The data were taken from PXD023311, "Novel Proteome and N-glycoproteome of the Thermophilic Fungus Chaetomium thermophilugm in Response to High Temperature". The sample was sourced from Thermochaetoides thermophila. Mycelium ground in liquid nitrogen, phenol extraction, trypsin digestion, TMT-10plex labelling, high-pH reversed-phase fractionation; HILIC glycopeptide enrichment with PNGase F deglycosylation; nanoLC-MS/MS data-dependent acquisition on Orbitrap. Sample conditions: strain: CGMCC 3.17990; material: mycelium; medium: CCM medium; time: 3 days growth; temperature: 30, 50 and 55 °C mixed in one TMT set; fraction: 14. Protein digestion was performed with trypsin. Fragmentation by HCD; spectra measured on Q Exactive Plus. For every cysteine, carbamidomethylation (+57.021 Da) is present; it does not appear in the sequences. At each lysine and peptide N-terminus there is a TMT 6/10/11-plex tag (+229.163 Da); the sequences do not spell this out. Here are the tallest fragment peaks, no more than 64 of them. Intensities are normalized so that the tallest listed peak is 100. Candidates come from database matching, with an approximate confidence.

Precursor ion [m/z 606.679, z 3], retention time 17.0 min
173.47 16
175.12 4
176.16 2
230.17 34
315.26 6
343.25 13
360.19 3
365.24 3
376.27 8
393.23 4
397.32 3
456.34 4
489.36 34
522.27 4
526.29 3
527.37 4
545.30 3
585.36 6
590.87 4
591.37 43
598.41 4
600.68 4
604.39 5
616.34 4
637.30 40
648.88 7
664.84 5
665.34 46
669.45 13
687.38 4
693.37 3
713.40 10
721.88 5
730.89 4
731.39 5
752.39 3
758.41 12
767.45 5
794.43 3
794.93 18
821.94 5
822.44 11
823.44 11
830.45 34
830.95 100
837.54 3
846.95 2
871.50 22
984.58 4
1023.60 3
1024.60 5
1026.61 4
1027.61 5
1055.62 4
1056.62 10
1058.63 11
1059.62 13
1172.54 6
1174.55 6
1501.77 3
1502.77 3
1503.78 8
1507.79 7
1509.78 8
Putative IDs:
* YEN[Deamidated]GKYDIK [99%]
Mods: deamidation on N3 | Formula: C75[13C]12H135N14[15N]3O24 | Calculated monoisotopic mass: 1817.0180 Da | Explained intensity: 38% | Bonds covered: 7 of 8 | Protein's organism: Escherichia coli | Measured neutral mass: 1817.015 Da
Fragment matches:
173.47 16 none
175.12 4 none
176.16 2 none
230.17 34 whole tag
315.26 6 none
343.25 13 none
360.19 3 none
365.24 3 a1
376.27 8 y1
393.23 4 b1
397.32 3 none
456.34 4 none
489.36 34 y2
522.27 4 b2
526.29 3 b5++
527.37 4 none
545.30 3 none
585.36 6 none
590.87 4 none
591.37 43 y6++
598.41 4 none
600.68 4 p-H2O+++
604.39 5 y3
616.34 4 none
637.30 40 b3
648.88 7 y7++
664.84 5 none
665.34 46 b7++
669.45 13 none
687.38 4 none
693.37 3 internal-N[Deamidated]GKY
713.40 10 y8++
721.88 5 b8++
730.89 4 none
731.39 5 none
752.39 3 none
758.41 12 none
767.45 5 y4
794.43 3 none
794.93 18 none
821.94 5 none
822.44 11 none
823.44 11 none
830.45 34 none
830.95 100 none
837.54 3 none
846.95 2 none
871.50 22 none
984.58 4 none
1023.60 3 none
1024.60 5 none
1026.61 4 none
1027.61 5 none
1055.62 4 none
1056.62 10 none
1058.63 11 none
1059.62 13 none
1172.54 6 none
1174.55 6 none
1501.77 3 none
1502.77 3 none
1503.78 8 none
1507.79 7 none
1509.78 8 none